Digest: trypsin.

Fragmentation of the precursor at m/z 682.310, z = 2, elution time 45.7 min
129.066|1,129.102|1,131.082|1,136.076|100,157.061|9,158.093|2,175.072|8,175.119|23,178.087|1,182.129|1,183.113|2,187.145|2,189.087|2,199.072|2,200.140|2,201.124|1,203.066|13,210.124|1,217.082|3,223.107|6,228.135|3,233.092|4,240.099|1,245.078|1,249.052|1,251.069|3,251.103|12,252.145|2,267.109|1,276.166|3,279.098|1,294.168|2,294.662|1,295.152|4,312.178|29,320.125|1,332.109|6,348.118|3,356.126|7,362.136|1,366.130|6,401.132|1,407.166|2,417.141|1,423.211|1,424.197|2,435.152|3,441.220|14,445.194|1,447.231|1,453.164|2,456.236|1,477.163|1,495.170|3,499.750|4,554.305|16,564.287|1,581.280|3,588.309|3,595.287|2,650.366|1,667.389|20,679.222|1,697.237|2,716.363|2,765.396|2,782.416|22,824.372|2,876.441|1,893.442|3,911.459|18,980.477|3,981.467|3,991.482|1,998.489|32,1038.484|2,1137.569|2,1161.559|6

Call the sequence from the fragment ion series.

Since the precursor at m/z 682.310 has charge 2+, its neutral mass is 1362.605 Da.

y series, read from the C-terminus, beginning at water plus a proton (19.018):
y1 175.119: +156.101 = R
y2 312.178: +137.059 = H
y3 441.220: +129.042 = E
y4 554.305: +113.085 = L/I
y5 667.389: +113.084 = L/I
y6 782.416: +115.027 = D
y7 911.459: +129.043 = E
y8 998.489: +87.030 = S
y9 1161.559: +163.070 = Y
MH+ exceeds the last y ion by 202.05, corresponding to possibly D + S

With a proton (1.007) as the starting point, the b ladder from the N-terminus reads:
b2 203.066: +202.059 = possibly A + M, or C + V, or D + S
b3 366.130: +163.064 = Y
b4 453.164: +87.034 = S
b6 697.237: +244.073 = possibly D + E, or M(+15.99) + P

These steps get as far as [202.059]YSEDLLEHR, leaving the gaps open. Mass does not tell L from I, so L stands for either.

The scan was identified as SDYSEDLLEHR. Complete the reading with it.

202.059: SD, 202.059 by calculation
Its calculated mass is 1362.605 Da, and the precursor gives 1362.605.

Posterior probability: 99%
What each peak is: 136.08 = imm(Y) | 998.49 = y8 | 312.18 = y2 | 175.12 = y1 | 782.42 = y6 | 667.39 = y5 | 911.46 = y7 | 554.31 = y4 | 441.22 = y3 | 203.07 = b2 | 251.10 = int(YS) | 175.07 = a2 | 1161.56 = y9 | 332.11 = int(SED) | 366.13 = b3 | 223.11 = int(YS-CO) | 233.09 = int(YS-H2O) | 295.15 = y2-NH3 | 499.75 = y8^2 | 217.08 = int(SE) | 980.48 = y8-H2O | 893.44 = y7-H2O | 435.15 = b4-H2O | 495.17 = int(DYSE) | 348.12 = b3-H2O | 581.28 = y9^2 | 981.47 = y8-NH3 | 199.07 = int(SE-H2O) | 294.17 = y2-H2O | 158.09 = y1-NH3 | 453.16 = b4 | 765.40 = y6-NH3 | 424.20 = y3-NH3 | 189.09 = int(SE-CO) | 697.24 = b6 | 245.08 = int(ED) | 445.19 = int(SEDL) | 267.11 = int(EH) | 679.22 = b6-H2O | 279.10 = int(DY) | 447.23 = y7-H2O^2 | 423.21 = y3-H2O | 456.24 = y7^2 | 650.37 = y5-NH3